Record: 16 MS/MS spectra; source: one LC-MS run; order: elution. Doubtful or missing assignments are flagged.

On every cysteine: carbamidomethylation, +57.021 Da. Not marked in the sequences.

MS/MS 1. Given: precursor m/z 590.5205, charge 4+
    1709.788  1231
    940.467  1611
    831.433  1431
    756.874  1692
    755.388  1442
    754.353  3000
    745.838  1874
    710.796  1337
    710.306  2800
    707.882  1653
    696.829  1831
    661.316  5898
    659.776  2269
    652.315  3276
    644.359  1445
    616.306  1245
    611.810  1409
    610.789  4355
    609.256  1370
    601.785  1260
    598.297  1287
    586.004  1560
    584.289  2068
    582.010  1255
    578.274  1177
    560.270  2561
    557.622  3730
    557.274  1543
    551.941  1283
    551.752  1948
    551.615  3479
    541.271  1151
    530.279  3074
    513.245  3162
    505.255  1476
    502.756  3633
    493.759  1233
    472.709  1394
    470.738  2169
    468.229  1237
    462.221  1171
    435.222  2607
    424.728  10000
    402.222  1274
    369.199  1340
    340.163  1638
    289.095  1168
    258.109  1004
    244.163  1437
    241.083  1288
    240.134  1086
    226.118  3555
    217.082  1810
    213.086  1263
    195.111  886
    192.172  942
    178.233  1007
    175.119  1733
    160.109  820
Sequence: KLCQPQNATTDSS[Phospho]PPREHGR
Confidence: 0.80
Other candidates: KLCQPQNATTDS[Phospho]SPPREHGR (confidence 0.20)
Neutral mass: 2358.053 Da
Assignments (first sequence): 175.119: y1+ | 195.111: internal PP | 217.082: internal TD | 226.118: internal QP | 289.095: internal CQ | 340.163: internal PQN | 369.199: y3+ | 402.222: b3+ | 424.728: y7++ | 435.222: b7++ | 462.221: b8-NH3++ | 470.738: b8++ | 502.756: y9-H3PO4++ | 513.245: b4-NH3+ | 530.279: b4+ | 560.270: y10-H3PO4++ | 609.256: y10++ | 610.789: y11-H3PO4++ | 659.776: y11++ | 661.316: y12-H3PO4++ | 696.829: y13-H3PO4++ | 710.306: y12++ | 755.388: b6+ | 831.433: y7-NH3+ | 940.467: b8+

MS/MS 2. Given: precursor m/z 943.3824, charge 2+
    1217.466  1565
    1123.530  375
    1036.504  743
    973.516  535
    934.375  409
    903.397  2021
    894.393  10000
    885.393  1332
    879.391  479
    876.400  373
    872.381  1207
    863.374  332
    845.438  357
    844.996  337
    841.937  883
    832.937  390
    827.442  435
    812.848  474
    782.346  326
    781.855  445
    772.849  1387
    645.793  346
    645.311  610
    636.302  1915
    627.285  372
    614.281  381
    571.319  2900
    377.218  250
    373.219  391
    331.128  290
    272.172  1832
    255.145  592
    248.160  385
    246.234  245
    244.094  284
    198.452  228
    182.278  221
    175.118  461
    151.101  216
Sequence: AGDSADMSPCRS[Phospho]PTTPR
Confidence: 0.75
Other candidates: AGDSADMS[Phospho]PCRSPTTPR (confidence 0.15)
Neutral mass: 1884.750 Da
Assignments (first sequence): 175.118: y1+ | 244.094: b3+ | 255.145: y2-NH3+ | 272.172: y2+ | 331.128: b4+ | 373.219: y3+ | 571.319: y5+ | 636.302: y11-H3PO4++ | 772.849: y14-H3PO4++ | 876.400: y7-H2O+ | 894.393: precursor-H3PO4++ | 934.375: precursor-H2O++ | 1217.466: b12-H3PO4+

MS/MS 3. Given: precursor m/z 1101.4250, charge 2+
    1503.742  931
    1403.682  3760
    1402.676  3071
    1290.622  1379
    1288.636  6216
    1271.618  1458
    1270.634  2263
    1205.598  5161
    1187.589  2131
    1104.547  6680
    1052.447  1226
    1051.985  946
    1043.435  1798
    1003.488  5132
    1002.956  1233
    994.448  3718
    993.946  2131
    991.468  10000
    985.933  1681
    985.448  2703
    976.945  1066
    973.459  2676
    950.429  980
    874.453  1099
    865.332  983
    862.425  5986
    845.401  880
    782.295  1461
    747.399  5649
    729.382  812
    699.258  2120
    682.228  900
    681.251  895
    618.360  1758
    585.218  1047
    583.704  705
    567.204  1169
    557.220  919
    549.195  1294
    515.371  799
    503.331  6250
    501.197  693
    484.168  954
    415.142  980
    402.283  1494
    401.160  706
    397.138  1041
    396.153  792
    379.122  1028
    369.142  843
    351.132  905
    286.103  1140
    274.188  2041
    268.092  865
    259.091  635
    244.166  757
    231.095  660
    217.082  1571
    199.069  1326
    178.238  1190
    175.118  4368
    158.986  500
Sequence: GS[Phospho]TESCNT[Phospho]TTEDEDLKVR
Confidence: 0.30
Other candidates: GST[Phospho]ESCNT[Phospho]TTEDEDLKVR (confidence 0.25); GSTES[Phospho]CNT[Phospho]TTEDEDLKVR (confidence 0.25); GS[Phospho]TESCNTT[Phospho]TEDEDLKVR (confidence 0.05)
Neutral mass: 2200.835 Da
Assignments (first sequence): 175.118: y1+ | 274.188: y2+ | 402.283: y3+ | 515.371: y4+ | 874.453: y7+ | 1003.488: y8+ | 1052.447: precursor-H3PO4++ | 1104.547: y9+ | 1187.589: y10-H2O+ | 1205.598: y10+ | 1288.636: y11-H3PO4+ | 1402.676: y12-H3PO4+ | 1403.682: y12-H3PO4+ isotope

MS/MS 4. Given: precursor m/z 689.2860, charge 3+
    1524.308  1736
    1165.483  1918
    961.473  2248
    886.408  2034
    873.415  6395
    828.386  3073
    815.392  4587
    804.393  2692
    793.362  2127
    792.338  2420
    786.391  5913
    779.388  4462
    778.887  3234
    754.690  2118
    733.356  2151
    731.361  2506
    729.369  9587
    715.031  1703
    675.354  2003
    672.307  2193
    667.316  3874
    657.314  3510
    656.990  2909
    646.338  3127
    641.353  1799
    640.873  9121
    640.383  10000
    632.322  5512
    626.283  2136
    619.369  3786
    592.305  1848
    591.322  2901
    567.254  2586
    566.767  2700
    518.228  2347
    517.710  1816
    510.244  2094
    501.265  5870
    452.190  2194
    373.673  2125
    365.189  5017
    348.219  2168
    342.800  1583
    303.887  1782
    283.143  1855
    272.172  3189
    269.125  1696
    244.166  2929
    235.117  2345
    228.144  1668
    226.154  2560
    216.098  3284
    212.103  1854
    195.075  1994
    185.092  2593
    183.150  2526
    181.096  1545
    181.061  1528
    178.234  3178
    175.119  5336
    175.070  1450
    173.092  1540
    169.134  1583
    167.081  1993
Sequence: RASQS[Phospho]S[Phospho]LESSSGPPCIRS
Confidence: 0.35
Other candidates: RAS[Phospho]QSS[Phospho]LESSSGPPCIRS (confidence 0.20); RAS[Phospho]QS[Phospho]SLESSSGPPCIRS (confidence 0.15); RASQS[Phospho]SLES[Phospho]SSGPPCIRS (confidence 0.05)
Neutral mass: 2064.836 Da
Assignments (first sequence): 228.144: b2+ | 365.189: y6++ | 632.322: y5+ | 729.369: y6+ | 786.391: y7+ | 792.338: b7-H3PO4+ | 873.415: y8+

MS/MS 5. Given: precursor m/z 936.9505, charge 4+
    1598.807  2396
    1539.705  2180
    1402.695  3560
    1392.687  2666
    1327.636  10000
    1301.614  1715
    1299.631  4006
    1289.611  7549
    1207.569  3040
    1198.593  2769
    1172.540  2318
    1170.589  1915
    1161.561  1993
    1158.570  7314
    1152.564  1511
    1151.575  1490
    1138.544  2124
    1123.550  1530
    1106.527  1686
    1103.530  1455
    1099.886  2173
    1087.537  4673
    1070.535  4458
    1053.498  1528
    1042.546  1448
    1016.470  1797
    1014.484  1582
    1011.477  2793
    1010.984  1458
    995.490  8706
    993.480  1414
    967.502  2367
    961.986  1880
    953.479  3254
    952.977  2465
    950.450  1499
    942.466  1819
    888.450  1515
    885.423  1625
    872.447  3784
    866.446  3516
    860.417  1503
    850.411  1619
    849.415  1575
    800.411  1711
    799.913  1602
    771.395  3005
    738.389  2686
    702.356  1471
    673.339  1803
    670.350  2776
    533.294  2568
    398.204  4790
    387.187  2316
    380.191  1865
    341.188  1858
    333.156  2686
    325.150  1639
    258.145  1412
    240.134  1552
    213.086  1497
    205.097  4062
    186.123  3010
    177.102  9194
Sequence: GFQPSRPTAQQEPDGKPASS[Phospho]PVIMASQTTHKEEK
Confidence: 0.80
Other candidates: GFQPSRPTAQQEPDGKPAS[Phospho]SPVIMASQTTHKEEK (confidence 0.15)
Neutral mass: 3743.773 Da
Assignments (first sequence): 177.102: a2+ | 186.123: internal GK | 205.097: b2+ | 213.086: internal PD | 258.145: y2-H2O+ | 333.156: b3+ | 387.187: y3-H2O+ | 398.204: internal PTAQ | 533.294: y4+ | 670.350: y5+ | 673.339: b6+ | 771.395: y6+ | 799.913: y14++ | 800.411: y14++ isotope | 872.447: y7+ | 942.466: b9+ | 961.986: y18-H3PO4++ | 1042.546: a10+ | 1053.498: b10-NH3+ | 1070.535: b10+ | 1087.537: y9+ | 1103.530: y20++ | 1158.570: y10+ | 1198.593: b11+ | 1289.611: y11+ | 1327.636: b12+ | 1402.695: y12+ | 1539.705: b14+ | 1598.807: y14+

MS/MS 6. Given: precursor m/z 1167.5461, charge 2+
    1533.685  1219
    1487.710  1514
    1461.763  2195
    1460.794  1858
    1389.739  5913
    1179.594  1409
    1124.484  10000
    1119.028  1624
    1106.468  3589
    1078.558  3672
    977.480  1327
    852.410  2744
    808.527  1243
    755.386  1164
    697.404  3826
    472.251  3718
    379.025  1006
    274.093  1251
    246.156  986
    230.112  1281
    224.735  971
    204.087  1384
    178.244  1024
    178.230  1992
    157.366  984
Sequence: TQESCGIAPLTPSQS[Phospho]PKPEAR
Confidence: 0.70
Other candidates: TQESCGIAPLTPS[Phospho]QSPKPEAR (confidence 0.20)
Neutral mass: 2333.078 Da
Assignments (first sequence): 230.112: b2+ | 246.156: y2+ | 472.251: y4+ | 697.404: y6+ | 1078.558: y10-H3PO4+ | 1179.594: y11-H3PO4+ | 1389.739: y13-H3PO4+ | 1460.794: y14-H3PO4+ | 1487.710: y13+

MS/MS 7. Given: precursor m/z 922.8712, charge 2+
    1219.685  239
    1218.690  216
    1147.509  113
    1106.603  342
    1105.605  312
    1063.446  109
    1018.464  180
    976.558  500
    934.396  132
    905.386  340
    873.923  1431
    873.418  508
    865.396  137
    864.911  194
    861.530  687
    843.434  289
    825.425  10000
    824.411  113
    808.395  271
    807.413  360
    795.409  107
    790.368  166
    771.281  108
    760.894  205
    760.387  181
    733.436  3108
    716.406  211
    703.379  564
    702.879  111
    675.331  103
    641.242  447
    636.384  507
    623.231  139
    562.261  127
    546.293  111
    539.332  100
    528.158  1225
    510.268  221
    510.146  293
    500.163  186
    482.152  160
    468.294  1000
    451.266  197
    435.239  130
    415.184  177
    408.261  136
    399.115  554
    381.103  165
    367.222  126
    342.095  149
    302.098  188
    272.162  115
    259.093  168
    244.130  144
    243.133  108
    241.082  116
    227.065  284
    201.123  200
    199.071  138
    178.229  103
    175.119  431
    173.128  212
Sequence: SLAVS[Phospho]DEEEAEEEAEK
Confidence: 0.90
PTMs: phosphorylation on S5
Molecular formula: C71H114N17O38P
Neutral mass: 1843.728 Da
Assignments: 173.128: a2+ | 201.123: b2+ | 272.162: b3+ | 934.396: y8+ | 1063.446: y9+

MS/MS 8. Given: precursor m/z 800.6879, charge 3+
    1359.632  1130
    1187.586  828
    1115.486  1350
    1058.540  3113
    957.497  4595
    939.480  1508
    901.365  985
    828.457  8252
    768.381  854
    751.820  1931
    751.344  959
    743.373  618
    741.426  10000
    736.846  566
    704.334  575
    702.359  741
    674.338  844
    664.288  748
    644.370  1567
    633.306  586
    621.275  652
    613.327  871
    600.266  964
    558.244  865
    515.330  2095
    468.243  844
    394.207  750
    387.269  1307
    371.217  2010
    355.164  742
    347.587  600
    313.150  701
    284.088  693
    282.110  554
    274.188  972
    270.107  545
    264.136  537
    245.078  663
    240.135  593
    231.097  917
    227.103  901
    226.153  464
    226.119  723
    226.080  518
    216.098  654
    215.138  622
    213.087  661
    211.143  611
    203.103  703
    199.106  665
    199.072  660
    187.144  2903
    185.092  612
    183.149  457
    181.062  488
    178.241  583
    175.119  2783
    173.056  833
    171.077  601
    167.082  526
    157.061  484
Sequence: TLKESDS[Phospho]AEGDETESPEQLVR
Confidence: 0.85
Other candidates: TLKES[Phospho]DSAEGDETESPEQLVR (confidence 0.15)
PTMs: phosphorylation on S7
Molecular formula: C94H155N26O45P
Neutral mass: 2399.042 Da
Assignments (first sequence): 167.082: internal SP-H2O | 173.056: internal GD | 175.119: y1+ | 185.092: internal SP | 187.144: a2+ | 199.106: internal PE-CO | 203.103: internal ET-CO | 213.087: internal ET-H2O | 215.138: b2+ | 227.103: internal PE | 231.097: internal ET | 245.078: internal DE | 274.188: y2+ | 371.217: y6++ | 387.269: y3+ | 468.243: internal PEQL | 515.330: y4+ | 558.244: b11-H3PO4++ | 644.370: y5+ | 674.338: b6+ | 741.426: y6+ | 828.457: y7+ | 939.480: y8-H2O+ | 957.497: y8+ | 1058.540: y9+ | 1115.486: b11-H3PO4+ | 1187.586: y10+ | 1359.632: y12+

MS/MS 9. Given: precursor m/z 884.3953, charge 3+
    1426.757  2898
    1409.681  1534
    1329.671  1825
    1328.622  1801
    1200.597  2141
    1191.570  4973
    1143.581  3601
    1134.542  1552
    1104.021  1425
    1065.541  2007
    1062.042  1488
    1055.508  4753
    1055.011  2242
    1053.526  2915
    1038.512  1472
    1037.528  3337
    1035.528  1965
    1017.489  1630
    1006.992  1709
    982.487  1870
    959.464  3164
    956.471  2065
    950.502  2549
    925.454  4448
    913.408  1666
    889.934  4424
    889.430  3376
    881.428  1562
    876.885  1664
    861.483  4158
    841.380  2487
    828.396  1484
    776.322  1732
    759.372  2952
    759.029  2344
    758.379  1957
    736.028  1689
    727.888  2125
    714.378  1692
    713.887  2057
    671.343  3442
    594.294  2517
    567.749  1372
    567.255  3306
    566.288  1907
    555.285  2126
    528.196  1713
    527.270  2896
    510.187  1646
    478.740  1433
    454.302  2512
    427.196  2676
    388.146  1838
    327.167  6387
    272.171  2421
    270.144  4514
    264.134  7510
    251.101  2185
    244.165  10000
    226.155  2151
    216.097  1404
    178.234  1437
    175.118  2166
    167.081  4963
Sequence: DYS[Phospho]PPYAPSHQQYSSSHNAPLPK
Confidence: 0.80
Other candidates: DY[Phospho]SPPYAPSHQQYSSSHNAPLPK (confidence 0.10)
Neutral mass: 2650.164 Da
Assignments (first sequence): 226.155: y2-H2O+ | 244.165: y2+ | 251.101: a2+ | 454.302: y4+ | 736.028: y20+++ | 776.322: b7-H3PO4+ | 889.430: y16++ | 889.934: y16++ isotope | 950.502: y9+ | 1037.528: y10+ | 1055.011: y19++ | 1055.508: y19++ isotope | 1200.597: y11+

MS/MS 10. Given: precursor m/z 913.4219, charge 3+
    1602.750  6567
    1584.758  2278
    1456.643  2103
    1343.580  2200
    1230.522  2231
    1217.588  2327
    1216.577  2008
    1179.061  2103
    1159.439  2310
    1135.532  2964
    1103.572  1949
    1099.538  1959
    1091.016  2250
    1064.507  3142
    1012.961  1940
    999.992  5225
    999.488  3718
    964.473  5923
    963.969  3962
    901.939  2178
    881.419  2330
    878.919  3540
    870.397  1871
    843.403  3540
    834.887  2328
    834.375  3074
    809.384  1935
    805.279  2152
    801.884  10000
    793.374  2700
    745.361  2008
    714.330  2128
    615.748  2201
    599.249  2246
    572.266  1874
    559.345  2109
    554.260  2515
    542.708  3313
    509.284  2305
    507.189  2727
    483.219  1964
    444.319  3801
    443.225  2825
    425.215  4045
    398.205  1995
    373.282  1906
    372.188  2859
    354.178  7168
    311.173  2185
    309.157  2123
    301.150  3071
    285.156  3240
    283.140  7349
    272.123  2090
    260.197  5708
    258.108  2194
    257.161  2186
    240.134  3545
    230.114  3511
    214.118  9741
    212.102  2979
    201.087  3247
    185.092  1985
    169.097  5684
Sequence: AAAASAAEAGIAT[Phospho]PGTEGERDSDDALLK
Confidence: 0.90
PTMs: phosphorylation on T13
Molecular formula: C109H181N32O48P
Neutral mass: 2737.244 Da
Assignments: 201.087: internal AE | 212.102: internal AAS-H2O | 214.118: b3+ | 230.114: internal AAS | 257.161: a4+ | 258.108: internal EAG | 260.197: y2+ | 272.123: internal AAE | 285.156: b4+ | 301.150: internal AAAS | 354.178: b5-H2O+ | 372.188: b5+ | 373.282: y3+ | 425.215: b6-H2O+ | 443.225: b6+ | 444.319: y4+ | 559.345: y5+ | 793.374: y15-NH3++ | 801.884: y15++ | 843.403: y16-H3PO4++ | 878.919: y17-H3PO4++ | 963.969: y19-H3PO4++ | 964.473: y19-H3PO4++ isotope | 999.488: y20-H3PO4++ | 999.992: y20-H3PO4++ isotope | 1012.961: y19++ | 1099.538: y22-H3PO4++ | 1584.758: y15-H2O+ | 1602.750: y15+

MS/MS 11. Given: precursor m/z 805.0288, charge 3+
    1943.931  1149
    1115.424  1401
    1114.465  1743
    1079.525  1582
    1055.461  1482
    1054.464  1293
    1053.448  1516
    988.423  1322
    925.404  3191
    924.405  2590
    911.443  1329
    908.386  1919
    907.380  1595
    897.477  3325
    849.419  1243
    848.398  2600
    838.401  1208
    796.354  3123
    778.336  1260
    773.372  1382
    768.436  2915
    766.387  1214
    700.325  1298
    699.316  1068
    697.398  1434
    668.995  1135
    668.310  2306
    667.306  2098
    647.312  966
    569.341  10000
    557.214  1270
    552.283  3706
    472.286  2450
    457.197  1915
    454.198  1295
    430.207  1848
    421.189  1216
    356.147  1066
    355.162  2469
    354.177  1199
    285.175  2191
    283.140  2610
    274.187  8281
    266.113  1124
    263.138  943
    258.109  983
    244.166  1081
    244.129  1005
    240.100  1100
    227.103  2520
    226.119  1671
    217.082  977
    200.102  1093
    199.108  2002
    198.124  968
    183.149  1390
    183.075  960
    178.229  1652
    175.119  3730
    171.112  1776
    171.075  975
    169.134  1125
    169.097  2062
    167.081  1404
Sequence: AQTFPSYAPEQS[Phospho]EEAQPPLSR
Confidence: 0.45
Other candidates: AQT[Phospho]FPSYAPEQSEEAQPPLSR (confidence 0.25); AQTFPS[Phospho]YAPEQSEEAQPPLSR (confidence 0.15)
Neutral mass: 2412.065 Da
Assignments (first sequence): 175.119: y1+ | 183.075: b2-NH3+ | 200.102: b2+ | 283.140: b3-H2O+ | 285.175: y5++ | 355.162: internal PEQ | 430.207: b4-H2O+ | 472.286: y4+ | 569.341: y5+ | 697.398: y6+ | 768.436: y7+ | 778.336: b7-NH3+ | 848.398: b8-H2O+ | 897.477: y8+

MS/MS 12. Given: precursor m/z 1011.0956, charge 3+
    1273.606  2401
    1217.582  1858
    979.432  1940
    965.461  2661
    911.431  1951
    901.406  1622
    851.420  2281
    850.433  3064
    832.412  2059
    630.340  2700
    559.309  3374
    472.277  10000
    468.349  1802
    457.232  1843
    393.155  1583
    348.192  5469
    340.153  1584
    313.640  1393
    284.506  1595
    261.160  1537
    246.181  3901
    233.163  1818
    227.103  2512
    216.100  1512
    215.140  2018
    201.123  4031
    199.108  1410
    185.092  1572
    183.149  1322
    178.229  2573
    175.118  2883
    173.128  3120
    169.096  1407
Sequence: SLFLEQS[Phospho]SAGQYTNSDEEDGYASPEVK
Confidence: 0.25
Other candidates: SLFLEQSS[Phospho]AGQYTNSDEEDGYASPEVK (confidence 0.20); SLFLEQSSAGQYTNS[Phospho]DEEDGYASPEVK (confidence 0.20); SLFLEQSSAGQYT[Phospho]NSDEEDGYASPEVK (confidence 0.10)
Neutral mass: 3030.265 Da
Assignments (first sequence): 173.128: a2+ | 185.092: internal SP | 199.108: internal PE-CO | 201.123: b2+ | 216.100: internal TN | 227.103: internal PE | 233.163: internal LF-CO | 246.181: y2+ | 261.160: internal LF | 348.192: b3+ | 472.277: y4+ | 559.309: y5+ | 630.340: y6+ | 832.412: y8-H2O+ | 850.433: y8+ | 965.461: y9+

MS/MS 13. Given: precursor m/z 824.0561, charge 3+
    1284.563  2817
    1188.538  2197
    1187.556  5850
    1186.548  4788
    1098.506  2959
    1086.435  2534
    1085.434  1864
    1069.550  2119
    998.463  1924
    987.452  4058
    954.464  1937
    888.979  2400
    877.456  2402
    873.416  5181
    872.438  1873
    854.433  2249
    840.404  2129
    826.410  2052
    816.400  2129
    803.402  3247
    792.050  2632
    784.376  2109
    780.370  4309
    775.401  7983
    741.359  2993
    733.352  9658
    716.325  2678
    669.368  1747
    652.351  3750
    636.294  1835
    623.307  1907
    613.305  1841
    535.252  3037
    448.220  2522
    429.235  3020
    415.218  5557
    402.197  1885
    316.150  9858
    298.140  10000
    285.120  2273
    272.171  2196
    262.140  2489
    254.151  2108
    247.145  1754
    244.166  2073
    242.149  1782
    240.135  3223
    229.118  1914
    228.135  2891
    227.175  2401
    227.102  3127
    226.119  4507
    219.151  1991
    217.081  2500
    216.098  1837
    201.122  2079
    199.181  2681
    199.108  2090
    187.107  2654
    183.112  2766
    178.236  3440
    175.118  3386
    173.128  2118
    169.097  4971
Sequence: VSEVIGTVSNTVAQNAS[Phospho]PTSWDK
Confidence: 0.99
PTMs: phosphorylation on S17
Molecular formula: C102H165N28O41P
Neutral mass: 2469.146 Da
Assignments: 169.097: b2-H2O+ | 187.107: b2+ | 216.098: y3-NH3++ | 262.140: y2+ | 298.140: b3-H2O+ | 316.150: b3+ | 402.197: internal TVSN | 415.218: b4+ | 429.235: internal SEVI | 448.220: y3+ | 535.252: y4+ | 636.294: y5+ | 716.325: y6-NH3+ | 733.352: y6+ | 873.416: y8-H3PO4+ | 987.452: y9-H3PO4+ | 1069.550: b11-H2O+ | 1085.434: y9+ | 1186.548: y11-H3PO4+ | 1187.556: y11-H3PO4+ isotope

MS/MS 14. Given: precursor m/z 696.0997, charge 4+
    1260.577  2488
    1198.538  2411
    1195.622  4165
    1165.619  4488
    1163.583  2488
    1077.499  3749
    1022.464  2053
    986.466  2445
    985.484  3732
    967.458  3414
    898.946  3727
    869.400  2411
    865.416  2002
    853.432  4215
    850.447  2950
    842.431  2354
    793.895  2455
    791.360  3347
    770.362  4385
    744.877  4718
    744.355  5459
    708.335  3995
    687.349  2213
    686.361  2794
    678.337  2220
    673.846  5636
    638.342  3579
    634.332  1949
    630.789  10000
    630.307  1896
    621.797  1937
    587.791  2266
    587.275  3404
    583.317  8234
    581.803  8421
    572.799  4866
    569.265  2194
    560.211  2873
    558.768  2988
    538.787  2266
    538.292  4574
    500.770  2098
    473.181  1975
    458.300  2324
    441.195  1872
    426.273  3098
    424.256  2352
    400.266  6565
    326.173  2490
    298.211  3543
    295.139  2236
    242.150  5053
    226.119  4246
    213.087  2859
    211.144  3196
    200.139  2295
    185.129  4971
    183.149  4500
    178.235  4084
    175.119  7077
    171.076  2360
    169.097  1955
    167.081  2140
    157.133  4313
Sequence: ALIQPSQCSPLVNISGPLDHSS[Phospho]PKR
Confidence: 0.80
Other candidates: ALIQPSQCSPLVNISGPLDHS[Phospho]SPKR (confidence 0.15)
Neutral mass: 2780.370 Da
Assignments (first sequence): 157.133: a2+ | 175.119: y1+ | 183.149: internal PL-CO | 185.129: b2+ | 211.144: internal PL | 226.119: internal QP | 242.150: internal IQ | 298.211: b3+ | 326.173: internal PLD | 400.266: y3+ | 424.256: internal PLVN | 426.273: b4+ | 473.181: internal PSQC | 538.292: y10-H3PO4++ | 558.768: y9++ | 560.211: internal PSQCS | 581.803: y11-H3PO4++ | 587.275: y10++ | 621.797: y22++++ | 630.789: y11++ | 638.342: y12-H3PO4++ | 678.337: y12-H2O++ | 744.355: y13++ | 791.360: y6+ | 793.895: y14++ | 898.946: y16++ | 967.458: b9-H2O+ | 985.484: b9+ | 1077.499: y19-H2O++ | 1195.622: b11+ | 1260.577: y11+

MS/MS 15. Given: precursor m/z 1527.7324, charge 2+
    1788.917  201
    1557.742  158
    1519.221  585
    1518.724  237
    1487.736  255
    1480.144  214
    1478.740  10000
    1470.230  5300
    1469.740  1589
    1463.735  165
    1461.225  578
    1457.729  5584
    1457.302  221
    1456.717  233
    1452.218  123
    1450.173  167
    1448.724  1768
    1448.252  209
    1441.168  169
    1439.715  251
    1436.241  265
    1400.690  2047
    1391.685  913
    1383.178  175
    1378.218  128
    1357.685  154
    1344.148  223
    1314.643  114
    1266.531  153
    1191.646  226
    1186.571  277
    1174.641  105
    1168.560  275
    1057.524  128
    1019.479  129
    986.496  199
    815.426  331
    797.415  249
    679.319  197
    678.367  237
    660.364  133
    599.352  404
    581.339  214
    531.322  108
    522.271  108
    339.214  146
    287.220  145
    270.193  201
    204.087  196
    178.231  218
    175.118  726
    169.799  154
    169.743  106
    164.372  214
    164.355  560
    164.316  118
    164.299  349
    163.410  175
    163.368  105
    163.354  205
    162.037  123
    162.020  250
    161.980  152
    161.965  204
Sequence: RLSLESEGANEGATAAPELS[Phospho]ALEEAFRR
Confidence: 0.50
Other candidates: RLSLESEGANEGAT[Phospho]AAPELSALEEAFRR (confidence 0.35)
Neutral mass: 3053.450 Da
Assignments (first sequence): 175.118: y1+ | 270.193: b2+ | 339.214: b3-H2O+ | 581.339: b5-H2O+ | 599.352: b5+ | 660.364: y5-H2O+ | 678.367: y5+ | 797.415: b7-H2O+ | 815.426: b7+ | 1057.524: b10+ | 1168.560: b11-H2O+ | 1186.571: b11+ | 1314.643: b13+ | 1344.148: y26-H3PO4++ | 1391.685: b27-H3PO4++ | 1400.690: y27-H3PO4++ | 1441.168: y27-NH3++ | 1478.740: precursor-H3PO4++ | 1518.724: precursor-H2O++ | 1519.221: precursor-NH3++ | 1557.742: b16+

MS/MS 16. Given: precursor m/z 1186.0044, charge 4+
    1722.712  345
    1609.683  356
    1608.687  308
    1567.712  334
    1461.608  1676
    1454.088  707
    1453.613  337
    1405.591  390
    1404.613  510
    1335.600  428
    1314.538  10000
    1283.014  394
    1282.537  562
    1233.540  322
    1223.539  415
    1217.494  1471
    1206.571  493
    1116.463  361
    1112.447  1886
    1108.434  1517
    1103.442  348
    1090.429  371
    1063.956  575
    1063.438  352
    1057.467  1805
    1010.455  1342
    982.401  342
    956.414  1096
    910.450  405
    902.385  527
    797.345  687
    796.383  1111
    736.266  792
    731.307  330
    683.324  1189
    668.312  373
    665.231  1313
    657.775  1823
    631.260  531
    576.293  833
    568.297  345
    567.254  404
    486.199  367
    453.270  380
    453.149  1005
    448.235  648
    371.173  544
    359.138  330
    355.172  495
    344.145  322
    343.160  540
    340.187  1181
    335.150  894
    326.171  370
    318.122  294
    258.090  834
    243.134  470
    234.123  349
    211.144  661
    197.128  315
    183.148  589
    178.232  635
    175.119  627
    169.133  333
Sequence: [Acetyl]-SRS[Phospho]PDAKEDPVECPLCMEPLEIDDINFFPCTCGYQICR
Confidence: 0.90
Other candidates: [Acetyl]-S[Phospho]RSPDAKEDPVECPLCMEPLEIDDINFFPCTCGYQICR (confidence 0.10)
PTMs: acetylation on the N-terminus and phosphorylation on S3
Molecular formula: C197H303N52O70PS6
Neutral mass: 4739.988 Da
Assignments (first sequence): 169.133: internal PV-CO | 175.119: y1+ | 183.148: internal PL-CO | 197.128: internal PV | 211.144: internal PL | 243.134: internal LE | 258.090: internal CP | 318.122: y2-NH3+ | 326.171: internal PVE | 335.150: y2+ | 340.187: internal EPL | 343.160: internal DIN | 344.145: internal IDD | 355.172: b3-H3PO4+ | 359.138: internal PCT | 371.173: internal CPL | 448.235: y3+ | 453.149: b3+ | 453.270: internal PLEI | 486.199: internal PVEC | 567.254: b5-H3PO4+ | 568.297: internal PLEID | 576.293: y4+ | 631.260: internal PLCME | 657.775: y10++ | 665.231: b5+ | 668.312: b12-H3PO4++ | 683.324: internal PLEIDD | 731.307: y11++ | 736.266: b6+ | 796.383: y6+ | 902.385: b15++ | 956.414: y7+ | 982.401: b16++ | 1010.455: b9-H3PO4+ | 1057.467: y8+ | 1090.429: b9-H2O+ | 1103.442: b18-H2O++ | 1108.434: b9+ | 1112.447: b18++ | 1206.571: b11-H3PO4+ | 1217.494: y9+ | 1314.538: y10+ | 1404.613: b24-H3PO4++ | 1453.613: b24++ | 1461.608: y11+ | 1608.687: y12+ | 1609.683: y12+ isotope | 1722.712: y13+

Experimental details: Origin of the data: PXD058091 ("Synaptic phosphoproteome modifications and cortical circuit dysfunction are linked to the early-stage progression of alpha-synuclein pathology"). The biological material was derived from Mus musculus. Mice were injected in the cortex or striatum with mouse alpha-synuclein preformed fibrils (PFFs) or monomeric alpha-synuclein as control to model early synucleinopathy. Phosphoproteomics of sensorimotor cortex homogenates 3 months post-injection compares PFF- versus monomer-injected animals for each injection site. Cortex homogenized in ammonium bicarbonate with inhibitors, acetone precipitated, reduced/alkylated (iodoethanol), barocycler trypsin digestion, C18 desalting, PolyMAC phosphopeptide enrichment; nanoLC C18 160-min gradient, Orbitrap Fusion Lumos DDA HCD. The sample: strain: C57; material: sensorimotor cortex homogenate; treatment: alpha-synuclein preformed fibrils; time: 3 months post-injection; extract: phosphopeptide enrichment (PolyMAC). The digest was prepared with trypsin. For these measurements the instrument was Orbitrap Fusion Lumos and fragmentation was done by HCD.